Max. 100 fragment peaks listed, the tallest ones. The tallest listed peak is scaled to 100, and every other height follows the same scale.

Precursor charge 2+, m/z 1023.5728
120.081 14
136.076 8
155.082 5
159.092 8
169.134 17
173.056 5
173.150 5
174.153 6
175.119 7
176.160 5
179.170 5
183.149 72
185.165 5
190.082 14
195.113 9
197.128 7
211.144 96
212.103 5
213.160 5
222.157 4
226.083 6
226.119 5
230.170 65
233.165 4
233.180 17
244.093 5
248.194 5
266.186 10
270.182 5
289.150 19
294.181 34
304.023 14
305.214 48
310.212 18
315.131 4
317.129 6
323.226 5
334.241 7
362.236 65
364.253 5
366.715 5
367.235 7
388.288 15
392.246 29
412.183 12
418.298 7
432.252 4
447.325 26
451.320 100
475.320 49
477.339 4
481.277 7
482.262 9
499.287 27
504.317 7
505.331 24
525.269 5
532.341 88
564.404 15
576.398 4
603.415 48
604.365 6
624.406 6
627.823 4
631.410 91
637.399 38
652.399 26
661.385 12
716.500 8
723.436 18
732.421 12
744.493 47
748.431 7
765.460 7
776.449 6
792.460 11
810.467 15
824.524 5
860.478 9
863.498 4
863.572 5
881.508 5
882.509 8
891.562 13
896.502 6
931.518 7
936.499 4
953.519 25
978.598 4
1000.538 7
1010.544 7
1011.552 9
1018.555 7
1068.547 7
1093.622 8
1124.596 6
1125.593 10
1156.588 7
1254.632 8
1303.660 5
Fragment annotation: 120.081 -> imm F; 159.092 -> imm W; 270.182 -> LGV internal; 305.214 -> intact tag; 317.129 -> GMQ internal; 334.241 -> a1+; 362.236 -> b1+; 447.325 -> a2+; 451.320 -> y1+; 475.320 -> b2+; 532.341 -> b3+; 603.415 -> a4+; 631.410 -> b4+; 637.399 -> y2+; 716.500 -> a5+; 744.493 -> b5+; 748.431 -> y3-NH3+; 765.460 -> y3+; 863.572 -> a6+; 891.562 -> b6+; 896.502 -> y4+; 936.499 -> y5-NH3+; 953.519 -> y5+; 978.598 -> b7+; 1068.547 -> y6+; 1093.622 -> b8+
First choice: [TMTpro]-GLGVIFSN[Deamidated]GMQWK[TMTpro], very high
Molecular formula: C82[13C]14H150N18[15N]4O24S; Error: +2.2 ppm; Cleavages seen: 12 of 12; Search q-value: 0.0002; Source protein: Cytochrome P450 2C11 (Cyp2c11, P08683); Residues whose order the peaks leave open: none

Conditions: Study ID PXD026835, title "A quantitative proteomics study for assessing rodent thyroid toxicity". The sample under study is from Rattus norvegicus. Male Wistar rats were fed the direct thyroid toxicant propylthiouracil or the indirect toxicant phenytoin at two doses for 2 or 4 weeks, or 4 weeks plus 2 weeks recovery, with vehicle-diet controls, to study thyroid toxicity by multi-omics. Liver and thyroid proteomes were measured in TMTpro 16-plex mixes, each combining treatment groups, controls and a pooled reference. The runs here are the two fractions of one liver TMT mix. Enzyme: trypsin. The fragmentation method was HCD, and the measurements were made on Q Exactive HF.